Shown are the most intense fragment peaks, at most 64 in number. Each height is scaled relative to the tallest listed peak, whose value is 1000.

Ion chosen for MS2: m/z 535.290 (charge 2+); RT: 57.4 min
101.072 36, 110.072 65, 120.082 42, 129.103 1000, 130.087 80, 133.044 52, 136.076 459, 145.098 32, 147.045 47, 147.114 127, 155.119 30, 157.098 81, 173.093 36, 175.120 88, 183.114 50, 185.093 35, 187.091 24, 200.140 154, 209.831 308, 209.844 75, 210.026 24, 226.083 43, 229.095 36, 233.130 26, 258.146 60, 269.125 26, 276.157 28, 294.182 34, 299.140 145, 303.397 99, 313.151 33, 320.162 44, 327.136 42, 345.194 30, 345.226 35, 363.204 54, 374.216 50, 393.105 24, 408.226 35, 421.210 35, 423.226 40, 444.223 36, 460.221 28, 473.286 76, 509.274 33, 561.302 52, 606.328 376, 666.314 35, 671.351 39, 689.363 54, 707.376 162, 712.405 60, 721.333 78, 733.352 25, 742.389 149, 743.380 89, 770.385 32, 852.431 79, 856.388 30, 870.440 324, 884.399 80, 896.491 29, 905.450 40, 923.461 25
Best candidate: AKYTPTNFK (high)
Mods: none | Formula: C50H76N12O14 | Calculated monoisotopic mass: 1068.5604 Da | Source protein: NAD kinase 2, mitochondrial (Nadk2, A0A0B4KEG0) | Species: Drosophila melanogaster | Observed mass: 1068.565 Da | Specificity: one end was not made by the enzyme
Interpreted peaks:
y1	147.114
y2	294.182
y3	408.226
y4	509.274
y5	606.328
y6	707.376
y7	870.440
b2	200.140
b3	363.204
b5	561.302
b8	923.461
y1-18	129.103
y1-17	130.087
y6-18	689.363
y7-18	852.431
b2-17	183.114
b3-18	345.194
b8-18	905.450
internal PTN	313.151
internal PTNF	460.221
immonium F	120.082
immonium Y	136.076

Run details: Organism of origin: Drosophila melanogaster. Cleaved with trypsin. Note that fragmentation was by HCD.